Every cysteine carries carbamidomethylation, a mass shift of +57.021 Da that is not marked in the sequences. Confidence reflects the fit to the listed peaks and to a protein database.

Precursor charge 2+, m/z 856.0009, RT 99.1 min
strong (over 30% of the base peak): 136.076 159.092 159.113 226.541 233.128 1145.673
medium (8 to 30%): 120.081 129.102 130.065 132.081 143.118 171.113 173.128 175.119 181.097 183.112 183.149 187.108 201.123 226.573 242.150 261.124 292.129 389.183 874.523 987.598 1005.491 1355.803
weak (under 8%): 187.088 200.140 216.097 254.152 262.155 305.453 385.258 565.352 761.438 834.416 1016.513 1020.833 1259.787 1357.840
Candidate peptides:
1. GIANPIGTILSAAMLLR: 0.99
Calculated mass: 1709.9862 Da
Precursor error: +0.6 ppm
Bond coverage: 8 of 16
Residues the ladder does not order: G1-I2, P5-I6, G7-T8, S11-L16
Assignments: 143.118: a2, 171.113: b2, 175.119: y1, 242.150: b3, 761.438: y7, 874.523: y8, 987.598: y9, 1145.673: y11, 1355.803: y13

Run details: The sample was sourced from Fomitopsis pinicola. The protein sample was treated with trypsin for digestion. MS instrument: Orbitrap Exploris 480.